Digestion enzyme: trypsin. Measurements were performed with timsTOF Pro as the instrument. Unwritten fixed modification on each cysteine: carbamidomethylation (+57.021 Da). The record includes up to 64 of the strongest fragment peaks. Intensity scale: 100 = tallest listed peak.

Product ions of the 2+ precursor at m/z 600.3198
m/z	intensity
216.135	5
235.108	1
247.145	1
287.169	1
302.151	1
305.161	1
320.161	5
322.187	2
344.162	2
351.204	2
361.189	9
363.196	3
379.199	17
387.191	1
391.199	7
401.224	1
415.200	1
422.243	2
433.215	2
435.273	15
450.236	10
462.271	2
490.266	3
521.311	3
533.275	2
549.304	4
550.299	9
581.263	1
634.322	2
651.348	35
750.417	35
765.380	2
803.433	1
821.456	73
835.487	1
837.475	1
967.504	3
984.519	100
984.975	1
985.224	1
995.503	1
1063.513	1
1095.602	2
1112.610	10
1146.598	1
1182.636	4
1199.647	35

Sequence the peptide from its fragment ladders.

The precursor at m/z 600.3198, charge 2+, has a neutral mass of 1198.625 Da.

The y-ion series, read from the C-terminus, with a start of 19.018 (water plus a proton):
y2 322.187: +303.169 = possibly F + R (order not shown)
y3 435.273: +113.086 = L/I
y4 550.299: +115.026 = D
y5 651.348: +101.049 = T
y6 750.417: +99.069 = V
y7 821.456: +71.039 = A
y8 984.519: +163.063 = Y
y9 1112.610: +128.091 = K
Step from the last y ion to MH+: 87.02 = S

We read the b series from the N-terminus, starting from a proton (1.007):
b2 216.135: +215.128 = possibly K + S (order not shown)
b3 379.199: +163.064 = Y
b4 450.236: +71.037 = A
b5 549.304: +99.068 = V
b7 765.380: +216.076 = possibly D + T, or E + S (order not shown)
Between the last b ion and the whole peptide (MH+ - H2O): 416.24 = a gap, not read here

What the steps support is SKYAVTDL[303.169]; they leave the rest open. I and L are not distinguished.

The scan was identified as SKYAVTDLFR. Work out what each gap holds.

The gap of 303.169 is FR, calculated 303.170.
Peptide mass: 1198.635 Da (calculated).

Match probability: 0.90
Peak labels:
b2	216.135
internal YA	235.108
y2-NH3	305.161
y2	322.187
a3	351.204
b3-H2O	361.189
b3	379.199
internal AVTD	387.191
a4	422.243
y3	435.273
b4	450.236
internal KYAV	462.271
a5	521.311
y4-NH3	533.275
b5	549.304
y4	550.299
y5-NH3	634.322
y5	651.348
y6	750.417
b7	765.380
y7	821.456
y8	984.519
y9	1112.610
prec	1199.647